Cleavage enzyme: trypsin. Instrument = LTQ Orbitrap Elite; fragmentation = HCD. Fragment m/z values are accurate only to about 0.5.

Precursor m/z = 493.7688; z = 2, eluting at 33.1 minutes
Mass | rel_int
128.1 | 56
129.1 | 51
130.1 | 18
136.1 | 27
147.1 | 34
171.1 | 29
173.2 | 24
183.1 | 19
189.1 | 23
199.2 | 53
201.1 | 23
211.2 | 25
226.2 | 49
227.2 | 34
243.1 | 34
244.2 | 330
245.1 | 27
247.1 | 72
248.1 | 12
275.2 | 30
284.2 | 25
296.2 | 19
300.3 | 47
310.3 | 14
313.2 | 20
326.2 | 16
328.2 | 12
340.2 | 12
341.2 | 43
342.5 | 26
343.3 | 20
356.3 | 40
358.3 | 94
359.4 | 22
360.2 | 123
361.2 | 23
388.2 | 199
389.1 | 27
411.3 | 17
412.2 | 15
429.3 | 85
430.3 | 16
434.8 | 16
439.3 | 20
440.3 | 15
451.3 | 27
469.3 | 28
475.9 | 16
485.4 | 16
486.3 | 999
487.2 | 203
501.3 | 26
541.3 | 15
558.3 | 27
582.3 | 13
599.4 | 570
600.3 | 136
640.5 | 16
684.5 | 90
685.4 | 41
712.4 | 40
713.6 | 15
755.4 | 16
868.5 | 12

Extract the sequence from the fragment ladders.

A neutral mass of 985.523 Da follows from the precursor at m/z 493.7688 with charge 2+.

y ions read from the C-terminal end; the starting point is water plus a proton (19.018):
y1 147.1: +128.1 = K/Q
y2 244.2: +97.1 = P
y3 358.3: +114.1 = N
y4 429.3: +71.0 = A
y5 486.3: +57.0 = G
y6 599.4: +113.1 = L/I
y7 712.4: +113.0 = L/I
Interval from the last y ion to the full peptide (MH+): 274.1 = perhaps H + H

The b series is read from the N-terminus and starts from a proton (1.007):
b2 275.2: +274.2 = perhaps H + H
b3 388.2: +113.0 = L/I
b4 501.3: +113.1 = L/I
b5 558.3: +57.0 = G

These steps get as far as [gap 274.2]LLGANP(K/Q), leaving the gaps open. Mass does not tell L from I, so L stands for either.

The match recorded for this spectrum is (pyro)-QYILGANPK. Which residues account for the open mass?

274.2: (pyro)-QY, 274.095 by calculation
Whole peptide: calculated 985.523 Da, measured 985.523.

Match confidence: very high
Peak assignments: {"Imm-Y": 136.1, "y1": 147.1, "y2-18": 226.2, "y2": 244.2, "a2": 247.1, "b2": 275.2, "y6^2": 300.3, "y3-17": 341.2, "y3": 358.3, "y3 isotope": 359.4, "a3": 360.2, "b3": 388.2, "b3 isotope": 389.1, "y4": 429.3, "y4 isotope": 430.3, "y5-17": 469.3, "y5": 486.3, "y5 isotope": 487.2, "b4": 501.3, "b5": 558.3, "y6": 599.4, "y6 isotope": 600.3, "y7": 712.4, "y7 isotope": 713.6}